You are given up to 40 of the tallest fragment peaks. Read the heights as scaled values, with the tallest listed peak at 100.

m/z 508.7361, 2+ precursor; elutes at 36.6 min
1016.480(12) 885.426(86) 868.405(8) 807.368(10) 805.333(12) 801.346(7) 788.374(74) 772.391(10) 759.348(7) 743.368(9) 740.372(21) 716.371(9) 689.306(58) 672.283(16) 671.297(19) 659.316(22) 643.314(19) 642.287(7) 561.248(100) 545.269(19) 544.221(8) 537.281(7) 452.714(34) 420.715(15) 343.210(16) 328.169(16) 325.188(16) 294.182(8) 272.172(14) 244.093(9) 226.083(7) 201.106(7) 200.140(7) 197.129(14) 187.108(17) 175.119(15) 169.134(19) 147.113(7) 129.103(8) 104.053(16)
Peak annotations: 175.119 (y1 +R) | 561.248 (y4 +PC[Carbamidomethyl]E) | 689.306 (y5 +Q) | 788.374 (y6 +V) | 885.426 (y7 +P) | 328.169 (b3 +MPV) | 544.221 (y4-17) | 671.297 (y5-18) | 672.283 (y5-17) | 868.405 (y7-17) | 201.106 (a2) | 169.134 (internal PV-28) | 197.129 (internal PV) | 325.188 (internal PVQ) | 104.053 (imm(M))
First choice: MPVQPC[Carbamidomethyl]ER, probability 99%
Molecular formula: C41H69N13O13S2; Theoretical neutral mass: 1015.4579 Da; Error: -0.3 ppm; Matched intensity: 60%; Bonds covered: 5 of 7; Protein match: EF-hand domain-containing protein (g.40042, A0A1B6FG69); Residues: 172-179; Precursor neutral mass: 1015.458 Da; Stretches of unproven order: P5-E7

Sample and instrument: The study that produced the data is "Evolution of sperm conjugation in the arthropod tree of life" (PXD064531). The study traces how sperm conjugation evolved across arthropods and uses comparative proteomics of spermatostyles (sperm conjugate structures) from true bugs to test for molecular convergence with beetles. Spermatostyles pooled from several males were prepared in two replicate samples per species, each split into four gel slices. Sample conditions: organism: Cuerna striata; material: spermatostyles (pooled from several males); extract: SDS-PAGE gel slice, in-gel tryptic digest; fraction: gel slice 2. Enzymatic digestion was performed using trypsin. Analysis was carried out on Orbitrap Fusion Lumos.